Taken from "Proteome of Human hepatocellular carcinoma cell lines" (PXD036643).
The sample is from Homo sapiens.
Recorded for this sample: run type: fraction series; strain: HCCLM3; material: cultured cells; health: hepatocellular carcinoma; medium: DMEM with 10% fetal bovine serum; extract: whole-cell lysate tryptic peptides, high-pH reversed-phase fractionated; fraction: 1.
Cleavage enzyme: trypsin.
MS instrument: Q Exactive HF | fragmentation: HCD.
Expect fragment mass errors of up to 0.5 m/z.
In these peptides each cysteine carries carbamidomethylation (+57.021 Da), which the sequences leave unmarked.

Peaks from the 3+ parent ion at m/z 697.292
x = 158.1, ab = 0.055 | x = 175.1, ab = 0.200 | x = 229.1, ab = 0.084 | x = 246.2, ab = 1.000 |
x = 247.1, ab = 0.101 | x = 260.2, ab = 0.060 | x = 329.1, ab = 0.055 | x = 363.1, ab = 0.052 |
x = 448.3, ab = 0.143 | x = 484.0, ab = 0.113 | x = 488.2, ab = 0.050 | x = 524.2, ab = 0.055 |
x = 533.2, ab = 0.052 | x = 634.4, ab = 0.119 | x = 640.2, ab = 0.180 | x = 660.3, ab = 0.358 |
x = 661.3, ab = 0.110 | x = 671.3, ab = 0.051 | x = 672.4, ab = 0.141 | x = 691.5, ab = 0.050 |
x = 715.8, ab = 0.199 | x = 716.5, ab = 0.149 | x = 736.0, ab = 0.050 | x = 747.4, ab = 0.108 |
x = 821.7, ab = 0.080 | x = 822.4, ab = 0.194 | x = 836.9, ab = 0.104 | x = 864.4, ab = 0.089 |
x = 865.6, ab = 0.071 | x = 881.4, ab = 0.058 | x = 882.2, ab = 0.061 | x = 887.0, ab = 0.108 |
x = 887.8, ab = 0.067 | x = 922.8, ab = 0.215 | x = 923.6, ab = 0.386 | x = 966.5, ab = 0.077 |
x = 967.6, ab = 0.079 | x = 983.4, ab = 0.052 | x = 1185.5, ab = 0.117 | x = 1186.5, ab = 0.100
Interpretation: GDRSEDFGVNEDLADSDAR plus a sodium ion in place of a proton (+21.982 Da), site not determined, good
Measured neutral mass: 2088.854 Da
Fragment matches:
x = 158.1, ab = 0.055, assignment = y1-NH3 | x = 175.1, ab = 0.200, assignment = y1 | x = 229.1, ab = 0.084, assignment = y2-NH3 | x = 246.2, ab = 1.000, assignment = y2 |
x = 247.1, ab = 0.101, assignment = ? | x = 260.2, ab = 0.060, assignment = ? | x = 329.1, ab = 0.055, assignment = b3 | x = 363.1, ab = 0.052, assignment = ? |
x = 448.3, ab = 0.143, assignment = y4 | x = 484.0, ab = 0.113, assignment = ? | x = 488.2, ab = 0.050, assignment = ? | x = 524.2, ab = 0.055, assignment = ? |
x = 533.2, ab = 0.052, assignment = ? | x = 634.4, ab = 0.119, assignment = y6 | x = 640.2, ab = 0.180, assignment = y17^3 | x = 660.3, ab = 0.358, assignment = b6 |
x = 661.3, ab = 0.110, assignment = b6+i | x = 671.3, ab = 0.051, assignment = ? | x = 672.4, ab = 0.141, assignment = b12^2 | x = 691.5, ab = 0.050, assignment = parent-H2O^3 |
x = 715.8, ab = 0.199, assignment = y13^2 | x = 716.5, ab = 0.149, assignment = ? | x = 736.0, ab = 0.050, assignment = ? | x = 747.4, ab = 0.108, assignment = y7 |
x = 821.7, ab = 0.080, assignment = b15^2 | x = 822.4, ab = 0.194, assignment = ? | x = 836.9, ab = 0.104, assignment = ? | x = 864.4, ab = 0.089, assignment = b8 |
x = 865.6, ab = 0.071, assignment = ? | x = 881.4, ab = 0.058, assignment = y16^2 | x = 882.2, ab = 0.061, assignment = ? | x = 887.0, ab = 0.108, assignment = ? |
x = 887.8, ab = 0.067, assignment = ? | x = 922.8, ab = 0.215, assignment = b17^2 | x = 923.6, ab = 0.386, assignment = ? | x = 966.5, ab = 0.077, assignment = ? |
x = 967.6, ab = 0.079, assignment = ? | x = 983.4, ab = 0.052, assignment = ? | x = 1185.5, ab = 0.117, assignment = ? | x = 1186.5, ab = 0.100, assignment = ?